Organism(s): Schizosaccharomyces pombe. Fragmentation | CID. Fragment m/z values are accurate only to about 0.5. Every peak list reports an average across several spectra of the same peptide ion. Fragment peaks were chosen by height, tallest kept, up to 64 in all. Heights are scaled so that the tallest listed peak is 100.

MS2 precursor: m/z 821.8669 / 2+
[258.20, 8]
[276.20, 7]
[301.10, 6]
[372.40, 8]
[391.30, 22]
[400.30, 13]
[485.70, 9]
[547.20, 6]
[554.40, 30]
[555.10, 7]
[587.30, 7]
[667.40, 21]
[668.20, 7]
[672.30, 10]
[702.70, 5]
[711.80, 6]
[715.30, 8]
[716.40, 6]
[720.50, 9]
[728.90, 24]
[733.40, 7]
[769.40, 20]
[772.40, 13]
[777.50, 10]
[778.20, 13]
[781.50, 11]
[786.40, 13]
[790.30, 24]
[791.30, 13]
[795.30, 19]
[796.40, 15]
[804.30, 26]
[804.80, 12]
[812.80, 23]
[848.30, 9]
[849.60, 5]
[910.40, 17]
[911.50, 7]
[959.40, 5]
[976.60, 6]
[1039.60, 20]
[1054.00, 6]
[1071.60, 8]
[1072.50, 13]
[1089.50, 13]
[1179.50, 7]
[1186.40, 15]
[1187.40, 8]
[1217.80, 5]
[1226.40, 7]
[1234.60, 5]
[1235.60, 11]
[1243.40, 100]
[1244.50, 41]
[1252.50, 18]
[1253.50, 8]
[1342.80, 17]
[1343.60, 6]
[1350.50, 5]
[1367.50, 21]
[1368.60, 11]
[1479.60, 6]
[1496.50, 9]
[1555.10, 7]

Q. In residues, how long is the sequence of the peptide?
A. Peptide length = 14 residues.

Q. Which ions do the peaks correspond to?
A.
y2 +EK 276.20
y3 +D 391.30
y4 +Y 554.40
y5 +L 667.40
y6 +Q 795.30
y7 +D 910.40
y8 +E 1039.60
y9 +M[+15.9949] 1186.40
y10 +G 1243.40
y11 +V 1342.80
y12(2+) +N 728.90
y13(2+) +S 772.40
b3 +VSN 301.10
b4 +V 400.30
b7 +GM[+15.9949]E 733.40
b8 +D 848.30
b9 +Q 976.60
b10 +L 1089.50
b11 +Y 1252.50
b12 +D 1367.50
b13 +E 1496.50
y2-H2O 258.20
y6-H2O 777.50
y10-NH3 1226.40
b6-NH3 587.30
b7-H2O 715.30
b9-NH3 959.40
b10-H2O 1071.60
b10-NH3 1072.50
b11-H2O 1234.60
b11-NH3 1235.60
b12-NH3 1350.50
b13-NH3 1479.60
a4 372.40
parent-H2O(2+) 812.80
y7 M+1 911.50
y9 M+1 1187.40
y10 M+1 1244.50
b11 M+1 1253.50
b12 M+1 1368.60

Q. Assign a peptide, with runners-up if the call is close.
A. {"VSNVGM[+15.9949]EDQLYDEK": 0.99}

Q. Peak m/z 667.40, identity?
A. The peak at m/z 667.40 is assigned to y5, which represents the last 5 residues (LYDEK), charge 1+.